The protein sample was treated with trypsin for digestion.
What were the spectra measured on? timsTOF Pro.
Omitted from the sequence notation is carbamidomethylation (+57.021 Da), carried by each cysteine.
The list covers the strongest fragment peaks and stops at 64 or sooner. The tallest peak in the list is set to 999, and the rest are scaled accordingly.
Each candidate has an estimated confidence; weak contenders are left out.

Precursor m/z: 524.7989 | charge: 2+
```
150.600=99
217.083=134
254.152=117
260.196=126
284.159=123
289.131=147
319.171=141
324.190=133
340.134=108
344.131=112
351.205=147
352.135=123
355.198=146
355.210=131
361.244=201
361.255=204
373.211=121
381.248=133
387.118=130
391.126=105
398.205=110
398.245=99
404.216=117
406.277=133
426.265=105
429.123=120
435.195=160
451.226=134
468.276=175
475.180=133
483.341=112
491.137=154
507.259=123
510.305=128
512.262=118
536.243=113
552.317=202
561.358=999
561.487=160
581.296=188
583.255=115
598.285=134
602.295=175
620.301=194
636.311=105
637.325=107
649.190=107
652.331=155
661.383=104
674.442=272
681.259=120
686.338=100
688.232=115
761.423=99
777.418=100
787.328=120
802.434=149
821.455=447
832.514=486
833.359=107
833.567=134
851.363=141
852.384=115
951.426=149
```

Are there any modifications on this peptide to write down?
No, none.

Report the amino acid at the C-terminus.
Lysine, written K.

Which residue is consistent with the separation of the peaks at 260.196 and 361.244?
Here the gap is 101.048, a match for threonine (T) with its residue mass of 101.048.

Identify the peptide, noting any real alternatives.
1) DTSALTVTLK [99%]

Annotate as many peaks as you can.
mz,ion
217.083,b2
260.196,y2
361.244,y3
561.358,y5
674.442,y6
832.514,y8

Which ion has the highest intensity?
The annotation at m/z 561.358 is y5, which stands for the last 5 residues (TVTLK), charge 1+.

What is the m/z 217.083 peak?
That peak, m/z 217.083, is b2: the first 2 residues (DT), charge 1+.